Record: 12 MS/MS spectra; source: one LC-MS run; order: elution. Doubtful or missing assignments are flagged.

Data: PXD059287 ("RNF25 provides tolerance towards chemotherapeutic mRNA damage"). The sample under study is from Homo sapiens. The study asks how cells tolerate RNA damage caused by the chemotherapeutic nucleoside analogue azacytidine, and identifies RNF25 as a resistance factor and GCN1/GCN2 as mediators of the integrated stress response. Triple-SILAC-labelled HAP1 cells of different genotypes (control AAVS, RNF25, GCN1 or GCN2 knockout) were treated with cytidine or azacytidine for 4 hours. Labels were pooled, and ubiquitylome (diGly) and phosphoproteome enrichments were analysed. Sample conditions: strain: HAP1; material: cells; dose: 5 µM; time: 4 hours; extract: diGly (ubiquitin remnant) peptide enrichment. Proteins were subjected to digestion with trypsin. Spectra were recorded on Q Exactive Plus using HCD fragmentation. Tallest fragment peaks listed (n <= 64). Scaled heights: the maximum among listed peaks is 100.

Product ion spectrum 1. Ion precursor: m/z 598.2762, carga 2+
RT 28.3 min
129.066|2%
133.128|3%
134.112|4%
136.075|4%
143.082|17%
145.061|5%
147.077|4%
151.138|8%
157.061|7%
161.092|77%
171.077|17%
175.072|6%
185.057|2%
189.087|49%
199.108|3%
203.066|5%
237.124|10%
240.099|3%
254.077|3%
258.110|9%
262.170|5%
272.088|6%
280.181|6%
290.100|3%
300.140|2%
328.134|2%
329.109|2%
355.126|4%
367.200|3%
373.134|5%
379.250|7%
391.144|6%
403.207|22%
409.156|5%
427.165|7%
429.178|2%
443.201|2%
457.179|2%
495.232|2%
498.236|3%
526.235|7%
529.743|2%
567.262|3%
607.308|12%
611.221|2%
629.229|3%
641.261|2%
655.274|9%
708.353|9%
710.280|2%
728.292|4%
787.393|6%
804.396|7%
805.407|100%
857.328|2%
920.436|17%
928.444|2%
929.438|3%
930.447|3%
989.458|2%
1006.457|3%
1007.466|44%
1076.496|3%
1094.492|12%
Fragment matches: 805.407 = y6 | 161.092 = a2 | 189.087 = b2 | 1007.466 = y8 | 403.207 = y6²⁺ | 920.436 = y7 | 171.077 = b2-H2O | 607.308 = y4 | 1094.492 = y9 | 708.353 = y5 | 258.110 = b3-H2O | 655.274 = internal PTC[+125.0477]VE | 151.138 = y1 | 427.165 = internal PTC[+125.0477] | 379.250 = y3 | 526.235 = internal PTC[+125.0477]V | 157.061 = internal SS-H2O | 272.088 = internal SSD-H2O | 391.144 = b4 | 175.072 = internal SS | 787.393 = y6-H2O | 280.181 = y2 | 409.156 = internal PTC[+125.0477]-H2O | 203.066 = internal SD | 373.134 = b4-H2O | 262.170 = y2-H2O | 147.077 = internal SS-CO | 134.112 = y1-NH3 | 133.128 = y1-H2O | 290.100 = internal SSD | 199.108 = internal PT | 1076.496 = y9-H2O | 185.057 = internal SD-H2O | 495.232 = y8-H2O²⁺ | 328.134 = internal C[+125.0477]V | 429.178 = internal TC[+125.0477]V | 457.179 = internal C[+125.0477]VE | 300.140 = internal C[+125.0477]V-CO | 989.458 = y8-H2O
Suggested sequence: TSSDPTC[+125.0477]VEK[+4.0251], highly likely, 90%
Source protein: Exportin-1 (XPO1, O14980)
Neutral mass: 1194.538 Da

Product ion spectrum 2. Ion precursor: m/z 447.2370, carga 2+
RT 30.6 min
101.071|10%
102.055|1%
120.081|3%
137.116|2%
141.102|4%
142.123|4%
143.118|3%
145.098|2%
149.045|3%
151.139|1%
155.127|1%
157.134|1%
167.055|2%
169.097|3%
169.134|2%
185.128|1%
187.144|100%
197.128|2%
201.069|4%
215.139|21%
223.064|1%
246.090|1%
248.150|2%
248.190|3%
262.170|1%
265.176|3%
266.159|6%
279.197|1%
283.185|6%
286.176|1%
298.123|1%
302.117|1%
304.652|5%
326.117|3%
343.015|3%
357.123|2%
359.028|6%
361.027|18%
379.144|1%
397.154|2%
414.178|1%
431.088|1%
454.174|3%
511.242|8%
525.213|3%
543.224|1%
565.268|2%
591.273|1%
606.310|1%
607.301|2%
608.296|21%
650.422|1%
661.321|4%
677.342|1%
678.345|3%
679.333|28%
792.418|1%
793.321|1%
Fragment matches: 187.144 = a2 | 679.333 = y5 | 215.139 = b2 | 608.296 = y4 | 101.071 = Q immonium | 511.242 = y3 | 283.185 = y2 | 266.159 = y2-NH3 | 304.652 = y4²⁺ | 141.102 = internal AP-CO | 454.174 = internal PC[+125.0477]Q | 265.176 = y2-H2O | 326.117 = internal PC[+125.0477] | 169.097 = internal AP | 525.213 = internal APC[+125.0477]Q | 397.154 = internal APC[+125.0477] | 197.128 = b2-H2O | 137.116 = y1-H2O | 357.123 = internal C[+125.0477]Q | 286.176 = b3 | 298.123 = internal PC[+125.0477]-CO | 157.134 = internal IA-CO | 185.128 = internal IA | 155.127 = y1 | 591.273 = y4-NH3 | 792.418 = y6
Suggested sequence: TIAPC[+125.0477]QK[+8.0142], highly likely, 90%
Source protein: Stress-70 protein, mitochondrial (HSPA9, P38646)
Neutral mass: 892.459 Da

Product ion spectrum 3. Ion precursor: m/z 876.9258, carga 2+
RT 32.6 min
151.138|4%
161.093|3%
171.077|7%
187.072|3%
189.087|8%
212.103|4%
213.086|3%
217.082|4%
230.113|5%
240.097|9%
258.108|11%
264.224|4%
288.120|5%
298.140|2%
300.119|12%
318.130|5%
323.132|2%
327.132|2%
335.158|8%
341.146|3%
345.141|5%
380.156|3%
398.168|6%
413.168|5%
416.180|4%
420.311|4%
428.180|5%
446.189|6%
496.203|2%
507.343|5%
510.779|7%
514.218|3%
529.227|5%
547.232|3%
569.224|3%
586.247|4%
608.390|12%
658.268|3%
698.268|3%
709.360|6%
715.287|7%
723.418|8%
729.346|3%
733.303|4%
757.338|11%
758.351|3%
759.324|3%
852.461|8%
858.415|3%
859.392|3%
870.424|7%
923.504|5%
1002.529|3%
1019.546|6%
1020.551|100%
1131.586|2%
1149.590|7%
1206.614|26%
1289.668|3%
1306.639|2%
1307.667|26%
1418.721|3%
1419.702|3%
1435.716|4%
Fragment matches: 1020.551 = y10 | 1307.667 = y13 | 1206.614 = y12 | 300.119 = b3-H2O | 608.390 = y6 | 258.108 = internal EQ | 240.097 = internal EQ-H2O | 189.087 = b2 | 852.461 = y8 | 723.418 = y7 | 1149.590 = y11 | 510.779 = y10²⁺ | 171.077 = b2-H2O | 715.287 = b7-H2O | 446.189 = b4 | 709.360 = y14-H2O²⁺ | 345.141 = internal SEQ | 413.168 = internal PAED | 230.113 = internal QT | 923.504 = y9 | 529.227 = b5-H2O | 507.343 = y5 | 428.180 = b4-H2O | 288.120 = internal TGE | 318.130 = b3 | 217.082 = internal SE | 733.303 = b7 | 420.311 = y4 | 151.138 = y1 | 416.180 = internal EQTG | 212.103 = internal QT-H2O | 264.224 = y2 | 586.247 = b6-H2O | 1435.716 = y14 | 1002.529 = y10-H2O | 161.093 = a2 | 187.072 = internal GE | 547.232 = b5 | 514.218 = internal PAEDT | 1131.586 = y11-H2O | 327.132 = internal SEQ-H2O | 298.140 = internal EPA
Suggested sequence: TSEQTGEPAEDTSGVIK(+4), almost certain, 99%
Elemental formula: C71H113[2H]4N19O32
Calculated monoisotopic mass: 1751.8363 Da
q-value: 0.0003
Source protein: tRNA-dihydrouridine(20) synthase [NAD(P)+]-like (DUS2, Q9NX74)
Neutral mass: 1751.837 Da

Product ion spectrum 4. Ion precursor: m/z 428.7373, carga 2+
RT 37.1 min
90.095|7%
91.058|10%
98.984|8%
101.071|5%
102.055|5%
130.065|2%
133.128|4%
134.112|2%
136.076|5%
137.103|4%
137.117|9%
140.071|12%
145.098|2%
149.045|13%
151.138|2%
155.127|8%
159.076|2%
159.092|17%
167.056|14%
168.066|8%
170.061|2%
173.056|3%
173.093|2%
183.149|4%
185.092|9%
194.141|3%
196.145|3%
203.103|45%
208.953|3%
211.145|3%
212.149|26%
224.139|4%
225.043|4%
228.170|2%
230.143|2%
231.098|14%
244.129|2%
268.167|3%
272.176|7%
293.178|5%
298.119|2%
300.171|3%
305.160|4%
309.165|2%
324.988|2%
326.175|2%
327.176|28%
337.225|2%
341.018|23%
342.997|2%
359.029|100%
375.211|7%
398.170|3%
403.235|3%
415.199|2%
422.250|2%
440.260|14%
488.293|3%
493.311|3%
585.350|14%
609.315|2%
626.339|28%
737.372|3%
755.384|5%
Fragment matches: 585.350 = y5 | 137.117 = y1-H2O | 155.127 = y1 | 375.211 = y3 | 136.076 = Y immonium | 293.178 = y5²⁺ | 173.056 = b2 | 488.293 = y4 | 244.129 = a3
Suggested sequence: DGVPIGYK(+8), more likely than not, 80%
Neutral mass: 855.460 Da

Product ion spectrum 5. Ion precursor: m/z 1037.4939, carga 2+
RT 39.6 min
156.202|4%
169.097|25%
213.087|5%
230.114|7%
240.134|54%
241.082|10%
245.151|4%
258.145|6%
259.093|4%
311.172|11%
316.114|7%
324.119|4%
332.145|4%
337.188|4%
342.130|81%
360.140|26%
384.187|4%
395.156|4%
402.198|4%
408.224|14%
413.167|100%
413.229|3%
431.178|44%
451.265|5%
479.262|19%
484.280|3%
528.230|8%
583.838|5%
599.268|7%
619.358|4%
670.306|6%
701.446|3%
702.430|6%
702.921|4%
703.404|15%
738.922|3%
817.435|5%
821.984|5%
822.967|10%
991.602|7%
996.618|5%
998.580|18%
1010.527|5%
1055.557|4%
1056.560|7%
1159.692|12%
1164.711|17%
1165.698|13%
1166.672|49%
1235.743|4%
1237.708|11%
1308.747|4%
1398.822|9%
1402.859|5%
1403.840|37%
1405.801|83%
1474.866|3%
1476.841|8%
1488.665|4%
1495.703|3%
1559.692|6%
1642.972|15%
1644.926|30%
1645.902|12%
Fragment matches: 230.114 = b2 | 1559.692 = y14 | 1010.527 = y9 | 213.087 = b2-NH3 | 384.187 = b4-H2O | 1488.665 = y13 | 402.198 = b4 | 1495.703 = y14-CH4SO
Suggested sequence: TQTAIASEDM(ox)PNTLTEAEK(+8), about even, 40%
Neutral mass: 2072.973 Da

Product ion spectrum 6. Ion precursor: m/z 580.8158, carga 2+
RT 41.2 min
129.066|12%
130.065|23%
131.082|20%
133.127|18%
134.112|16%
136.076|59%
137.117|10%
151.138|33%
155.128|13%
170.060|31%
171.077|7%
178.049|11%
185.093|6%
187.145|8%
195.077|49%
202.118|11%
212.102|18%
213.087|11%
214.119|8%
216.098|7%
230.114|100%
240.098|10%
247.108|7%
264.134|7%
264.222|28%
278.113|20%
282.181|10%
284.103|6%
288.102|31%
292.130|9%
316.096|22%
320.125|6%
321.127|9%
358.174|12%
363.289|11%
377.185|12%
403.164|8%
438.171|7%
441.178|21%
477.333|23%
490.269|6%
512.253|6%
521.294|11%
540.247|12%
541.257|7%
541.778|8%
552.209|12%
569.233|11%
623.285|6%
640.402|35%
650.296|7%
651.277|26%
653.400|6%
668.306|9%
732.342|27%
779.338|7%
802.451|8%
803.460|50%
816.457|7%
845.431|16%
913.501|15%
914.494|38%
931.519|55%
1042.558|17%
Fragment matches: 230.114 = b2 | 136.076 = Y immonium | 931.519 = y7 | 803.460 = y6 | 914.494 = y7-NH3 | 640.402 = y5 | 151.138 = y1 | 264.222 = y2 | 477.333 = y4 | 441.178 = internal YYN | 278.113 = internal YN | 133.127 = y1-H2O | 212.102 = b2-H2O | 1042.558 = y8-NH3 | 134.112 = y1-NH3 | 540.247 = internal YYNV | 377.185 = internal YNV | 358.174 = b3 | 202.118 = a2 | 363.289 = y3 | 213.087 = b2-NH3 | 569.233 = internal QYYN | 292.130 = internal QY | 214.119 = internal NV | 264.134 = internal QY-CO | 490.269 = internal YNVL
Suggested sequence: TQQYYNVLK(+4), almost certain, 99%
Elemental formula: C53H77[2H]4N13O16
Calculated monoisotopic mass: 1159.6175 Da
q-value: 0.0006
Source protein: Medium-chain acyl-CoA ligase ACSF2, mitochondrial (ACSF2, Q96CM8)
Neutral mass: 1159.617 Da

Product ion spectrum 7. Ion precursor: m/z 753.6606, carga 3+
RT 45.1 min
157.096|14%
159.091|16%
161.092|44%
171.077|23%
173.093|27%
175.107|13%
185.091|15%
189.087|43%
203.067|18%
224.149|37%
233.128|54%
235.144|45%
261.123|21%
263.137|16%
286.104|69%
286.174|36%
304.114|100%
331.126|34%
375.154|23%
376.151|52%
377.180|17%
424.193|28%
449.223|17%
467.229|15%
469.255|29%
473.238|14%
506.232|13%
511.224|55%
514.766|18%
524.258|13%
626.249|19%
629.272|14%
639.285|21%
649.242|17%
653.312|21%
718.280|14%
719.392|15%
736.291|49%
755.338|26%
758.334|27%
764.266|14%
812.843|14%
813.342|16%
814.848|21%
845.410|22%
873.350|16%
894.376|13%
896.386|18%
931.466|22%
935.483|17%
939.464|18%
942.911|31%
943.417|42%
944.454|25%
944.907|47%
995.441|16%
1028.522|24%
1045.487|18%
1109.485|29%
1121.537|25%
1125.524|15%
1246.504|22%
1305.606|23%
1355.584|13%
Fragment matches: 304.114 = b3 | 286.104 = b3-H2O | 376.151 = internal PYD | 161.092 = a2 | 189.087 = b2 | 943.417 = y17²⁺ iso1 | 942.911 = y17²⁺ | 469.255 = y5 | 755.338 = y14²⁺ | 1121.537 = y10 | 171.077 = b2-H2O | 375.154 = b4 | 935.483 = y9 | 649.242 = internal PYDSAD | 813.342 = y15²⁺ iso1 | 159.091 = W immonium | 719.392 = y7 | 812.843 = y15²⁺ | 894.376 = y16²⁺
Suggested sequence: TSDAPYDSADDWSEHISSSGK(+4), almost certain, 99%
Elemental formula: C94H131[2H]4N25O40
Calculated monoisotopic mass: 2257.9549 Da
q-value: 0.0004
Source protein: WW domain-containing adapter protein with coiled-coil (WAC, Q9BTA9)
Neutral mass: 2257.960 Da

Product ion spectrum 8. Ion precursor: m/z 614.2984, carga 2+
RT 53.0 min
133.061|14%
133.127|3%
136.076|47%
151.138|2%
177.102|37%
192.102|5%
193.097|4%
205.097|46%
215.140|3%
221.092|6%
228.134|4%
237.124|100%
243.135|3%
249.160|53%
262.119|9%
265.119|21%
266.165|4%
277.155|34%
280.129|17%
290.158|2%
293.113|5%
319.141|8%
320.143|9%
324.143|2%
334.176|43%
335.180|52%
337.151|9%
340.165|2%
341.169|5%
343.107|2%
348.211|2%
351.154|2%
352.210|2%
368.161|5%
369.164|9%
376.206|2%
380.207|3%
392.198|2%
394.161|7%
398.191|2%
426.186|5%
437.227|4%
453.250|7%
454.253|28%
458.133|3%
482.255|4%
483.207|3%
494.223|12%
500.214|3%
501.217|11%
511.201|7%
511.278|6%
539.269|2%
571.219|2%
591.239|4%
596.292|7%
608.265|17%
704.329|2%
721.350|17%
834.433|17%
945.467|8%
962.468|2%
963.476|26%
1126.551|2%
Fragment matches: 237.124 = a2 | 136.076 = Y immonium | 963.476 = y7 | 265.119 = b2 | 608.265 = y4 | 721.350 = y5 | 834.433 = y6 | 494.223 = y3 | 945.467 = y7-H2O | 394.161 = b3 | 266.165 = y2 | 591.239 = y4-NH3 | 458.133 = internal NC[+125.0477]D | 133.127 = y1-H2O | 151.138 = y1 | 571.219 = internal LNC[+125.0477]D | 704.329 = y5-NH3
Suggested sequence: TYELLNC[+125.0477]DK[+4.0251], highly likely, 90%
Source protein: Ribosomal RNA small subunit methyltransferase NEP1 (EMG1, Q92979)
Neutral mass: 1226.582 Da

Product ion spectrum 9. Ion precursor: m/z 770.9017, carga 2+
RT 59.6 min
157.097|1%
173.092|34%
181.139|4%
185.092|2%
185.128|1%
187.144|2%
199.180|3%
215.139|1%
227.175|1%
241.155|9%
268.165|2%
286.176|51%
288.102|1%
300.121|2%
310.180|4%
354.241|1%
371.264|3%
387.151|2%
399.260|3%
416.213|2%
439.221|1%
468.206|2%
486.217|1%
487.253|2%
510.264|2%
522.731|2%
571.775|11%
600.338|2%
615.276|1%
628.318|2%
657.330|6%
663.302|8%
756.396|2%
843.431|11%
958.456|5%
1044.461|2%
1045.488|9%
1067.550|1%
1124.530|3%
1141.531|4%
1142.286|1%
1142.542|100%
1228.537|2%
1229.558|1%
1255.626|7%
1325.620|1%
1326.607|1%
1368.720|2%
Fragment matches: 1142.542 = y10 | 286.176 = b3 | 173.092 = b2 | 571.775 = y10²⁺ | 843.431 = y7 | 1045.488 = y9 | 1255.626 = y11 | 657.330 = y5 | 958.456 = y8 | 310.180 = y2 | 181.139 = y1 | 199.180 = internal LL-CO | 1124.530 = y10-H2O | 399.260 = b4 | 371.264 = a4 | 268.165 = b3-H2O | 300.121 = internal PSD | 628.318 = y11²⁺ | 510.264 = y4 | 185.092 = internal PS | 1368.720 = y12 | 756.396 = y6 | 387.151 = internal PSDS | 227.175 = internal LL | 157.097 = internal PS-CO | 185.128 = internal AL | 439.221 = y3 | 486.217 = internal PSDSV
Suggested sequence: TALLPSDSVFAEER(+6), almost certain, 99%
Elemental formula: C61[13C]6H107N17O24
Calculated monoisotopic mass: 1539.7876 Da
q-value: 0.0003
Source protein: Zinc finger protein 638 (ZNF638, Q14966)
Neutral mass: 1539.789 Da

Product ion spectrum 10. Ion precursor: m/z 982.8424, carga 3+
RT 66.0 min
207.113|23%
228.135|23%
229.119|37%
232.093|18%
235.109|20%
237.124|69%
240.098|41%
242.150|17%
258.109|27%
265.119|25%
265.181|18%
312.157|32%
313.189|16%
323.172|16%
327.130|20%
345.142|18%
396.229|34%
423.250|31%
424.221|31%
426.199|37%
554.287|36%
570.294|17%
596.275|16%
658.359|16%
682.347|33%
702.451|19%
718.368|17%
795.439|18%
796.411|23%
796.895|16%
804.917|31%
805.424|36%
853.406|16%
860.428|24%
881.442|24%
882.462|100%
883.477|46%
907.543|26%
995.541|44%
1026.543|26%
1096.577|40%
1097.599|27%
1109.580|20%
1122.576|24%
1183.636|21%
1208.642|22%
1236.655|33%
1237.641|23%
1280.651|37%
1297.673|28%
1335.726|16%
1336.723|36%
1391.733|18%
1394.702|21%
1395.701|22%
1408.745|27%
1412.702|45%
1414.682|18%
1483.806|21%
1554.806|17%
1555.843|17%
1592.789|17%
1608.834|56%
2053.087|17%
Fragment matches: 883.477 = y7 | 1096.577 = y9 | 795.439 = y14-NH3²⁺
Suggested sequence: TTPIAM(ox)SFAQFENLLGINVHTEDLLR, less likely, 25%; QLDKPDKGLNVQEQLEHTRNC(nem)LLK isolated at M+2, less likely, 15%; QLDKPDKGLNVQ(deam)EQLEHTRNC(nem)LLK isolated at M+1, less likely, 10%
Neutral mass: 2945.505 Da

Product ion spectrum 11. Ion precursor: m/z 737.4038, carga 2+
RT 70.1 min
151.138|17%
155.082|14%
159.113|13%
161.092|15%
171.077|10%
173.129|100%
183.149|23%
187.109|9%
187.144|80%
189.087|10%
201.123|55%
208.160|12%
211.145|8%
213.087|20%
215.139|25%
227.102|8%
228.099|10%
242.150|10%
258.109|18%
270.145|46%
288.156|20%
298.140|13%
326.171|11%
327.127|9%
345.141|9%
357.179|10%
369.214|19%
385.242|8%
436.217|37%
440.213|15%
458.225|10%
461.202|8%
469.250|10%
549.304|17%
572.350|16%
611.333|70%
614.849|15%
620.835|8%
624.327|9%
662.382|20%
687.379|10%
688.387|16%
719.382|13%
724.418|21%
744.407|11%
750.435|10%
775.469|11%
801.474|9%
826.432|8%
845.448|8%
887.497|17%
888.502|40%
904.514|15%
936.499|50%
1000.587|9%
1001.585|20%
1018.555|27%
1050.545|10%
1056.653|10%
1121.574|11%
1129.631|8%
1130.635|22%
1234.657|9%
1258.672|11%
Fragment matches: 436.217 = y3 | 1018.555 = y8 | 662.382 = y5 | 549.304 = y4 | 151.138 = y1 | 904.514 = y7 | 614.849 = y10²⁺ | 161.092 = a2 | 208.160 = y2 | 775.469 = y6 | 171.077 = b2-H2O | 228.099 = b3-H2O | 189.087 = b2
Suggested sequence: TSGPLNEILIC[+125.0477]GK[+4.0251], highly likely, 90%
Source protein: PHD finger protein 19 (PHF19, Q5T6S3)
Neutral mass: 1472.793 Da

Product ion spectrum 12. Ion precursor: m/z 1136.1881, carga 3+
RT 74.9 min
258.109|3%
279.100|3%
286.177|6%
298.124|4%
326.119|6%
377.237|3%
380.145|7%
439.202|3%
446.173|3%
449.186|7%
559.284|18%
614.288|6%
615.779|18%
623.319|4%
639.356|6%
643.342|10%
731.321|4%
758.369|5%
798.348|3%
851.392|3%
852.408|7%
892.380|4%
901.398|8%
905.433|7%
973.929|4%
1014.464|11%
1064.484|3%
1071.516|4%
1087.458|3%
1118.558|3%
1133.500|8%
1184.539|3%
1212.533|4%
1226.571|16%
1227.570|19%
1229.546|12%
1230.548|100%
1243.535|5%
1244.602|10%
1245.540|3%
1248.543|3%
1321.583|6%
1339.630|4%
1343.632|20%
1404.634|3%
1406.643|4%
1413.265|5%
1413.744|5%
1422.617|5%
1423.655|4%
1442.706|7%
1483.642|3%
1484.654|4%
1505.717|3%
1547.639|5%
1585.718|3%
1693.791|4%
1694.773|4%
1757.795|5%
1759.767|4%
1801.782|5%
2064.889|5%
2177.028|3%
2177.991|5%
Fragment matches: 1230.548 = y10 | 1343.632 = y11 | 615.779 = y10²⁺ | 1229.546 = y20²⁺ | 643.342 = y6 | 901.398 = b16²⁺ | 1133.500 = y9 | 905.433 = y8 | 852.408 = b8 | 380.145 = internal YTD | 1442.706 = y12 | 326.119 = internal PC[+125.0477] | 1321.583 = b12 | 758.369 = y7 | 1801.782 = b16 | 973.929 = b17-H2O²⁺ | 298.124 = internal PC[+125.0477]-CO | 1212.533 = y10-H2O | 892.380 = b16-H2O²⁺ | 1585.718 = b14 | 1064.484 = b10 | 439.202 = internal IPC[+125.0477] | 446.173 = b4 | 279.100 = internal DY | 258.109 = internal QE | 1404.634 = b13-H2O
Suggested sequence: GMQELGVHPDQETYTDYVIPC[+125.0477]FDSVNSAR[+10.0083], highly likely, 90%
Source protein: Leucine-rich PPR motif-containing protein, mitochondrial (LRPPRC, P42704)
Neutral mass: 3405.542 Da